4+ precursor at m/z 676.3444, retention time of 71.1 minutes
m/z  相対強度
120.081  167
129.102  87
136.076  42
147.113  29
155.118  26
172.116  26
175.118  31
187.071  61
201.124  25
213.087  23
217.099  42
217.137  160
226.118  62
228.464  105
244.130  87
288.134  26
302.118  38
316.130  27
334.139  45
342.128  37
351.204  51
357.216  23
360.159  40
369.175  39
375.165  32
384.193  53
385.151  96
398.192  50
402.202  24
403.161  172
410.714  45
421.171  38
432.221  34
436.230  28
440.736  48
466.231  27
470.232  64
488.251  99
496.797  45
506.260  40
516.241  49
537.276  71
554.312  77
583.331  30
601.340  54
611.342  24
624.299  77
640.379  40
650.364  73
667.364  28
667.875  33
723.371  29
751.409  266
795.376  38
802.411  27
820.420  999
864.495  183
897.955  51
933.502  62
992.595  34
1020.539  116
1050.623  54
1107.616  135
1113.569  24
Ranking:
- SNHDKNVIPDEVLQTLLDHYSHK: 60%
Observed mass: 2701.348 Da
Annotation:
* 129.102 = y1-H2O
* 136.076 = imm. Y
* 147.113 = y1
* 398.192 = b7(2+)
* 795.376 = b7
* 897.955 = y15(2+)
* 1113.569 = y9

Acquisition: The sample was sourced from Homo sapiens. Recorded for this sample: strain: HEK-293T; material: nuclear extract; extract: mNeonGreen-Trap immunoprecipitation. Enzymatic digestion was performed using trypsin. The instrument in this experiment was Orbitrap Exploris 480; ions were fragmented by HCD.